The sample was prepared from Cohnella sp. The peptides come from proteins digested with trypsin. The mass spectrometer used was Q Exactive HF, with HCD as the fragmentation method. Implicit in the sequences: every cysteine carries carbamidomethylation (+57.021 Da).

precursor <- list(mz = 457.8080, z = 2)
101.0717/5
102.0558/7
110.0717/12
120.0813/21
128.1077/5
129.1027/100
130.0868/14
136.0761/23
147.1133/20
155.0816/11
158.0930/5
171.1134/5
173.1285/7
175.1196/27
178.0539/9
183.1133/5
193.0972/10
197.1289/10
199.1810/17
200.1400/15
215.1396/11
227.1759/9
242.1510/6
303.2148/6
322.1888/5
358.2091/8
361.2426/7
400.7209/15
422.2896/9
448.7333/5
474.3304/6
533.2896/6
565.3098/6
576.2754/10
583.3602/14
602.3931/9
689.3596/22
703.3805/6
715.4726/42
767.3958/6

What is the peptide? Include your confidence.
AKLQITLK
Match probability: 99%

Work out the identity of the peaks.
{"101.0717": "immonium Q", "129.1027": "y1-H2O", "130.0868": "y1-NH3", "147.1133": "y1", "183.1133": "b2-NH3", "200.1400": "b2", "361.2426": "y3", "422.2896": "y7^2+", "474.3304": "y4", "602.3931": "y5", "715.4726": "y6"}

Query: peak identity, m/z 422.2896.
The annotation at m/z 422.2896 is y7^2+, which stands for the last 7 residues (KLQITLK), charge 2+.

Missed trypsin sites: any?
No cut occurred after K2, so the count is 1.